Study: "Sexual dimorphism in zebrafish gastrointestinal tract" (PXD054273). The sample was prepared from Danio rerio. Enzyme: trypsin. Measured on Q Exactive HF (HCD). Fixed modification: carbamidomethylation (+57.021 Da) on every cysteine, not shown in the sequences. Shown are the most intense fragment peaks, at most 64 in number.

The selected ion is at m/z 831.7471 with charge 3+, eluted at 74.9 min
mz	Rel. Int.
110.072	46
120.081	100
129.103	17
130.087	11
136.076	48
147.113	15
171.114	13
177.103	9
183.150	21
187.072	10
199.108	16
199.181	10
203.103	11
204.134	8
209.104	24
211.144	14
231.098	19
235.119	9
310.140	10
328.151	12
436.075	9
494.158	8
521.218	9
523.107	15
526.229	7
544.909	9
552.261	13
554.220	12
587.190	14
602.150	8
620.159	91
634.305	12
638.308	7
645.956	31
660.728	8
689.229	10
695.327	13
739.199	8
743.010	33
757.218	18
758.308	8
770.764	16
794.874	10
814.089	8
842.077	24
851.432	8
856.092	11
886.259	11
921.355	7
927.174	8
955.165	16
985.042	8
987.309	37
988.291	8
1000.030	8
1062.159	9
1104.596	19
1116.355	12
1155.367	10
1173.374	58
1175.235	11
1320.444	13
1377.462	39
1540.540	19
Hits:
1. HAVDVTLDHDTANPFLILSDDGK, highly likely
Molecular formula: C109H169N29O38; Explained intensity: 27%; Bonds covered: 9 of 22; Species: Danio rerio; Measured neutral mass: 2492.219 Da
Peaks accounted for:
147.11	y1
204.13	y2
521.22	y5
634.31	y6
1104.60	y10
209.10	b2
851.43	b8
552.26	b10²⁺
638.31	b12²⁺
695.33	b13²⁺
129.10	y1-H2O
130.09	y1-NH3
110.07	imm(H)
120.08	imm(F)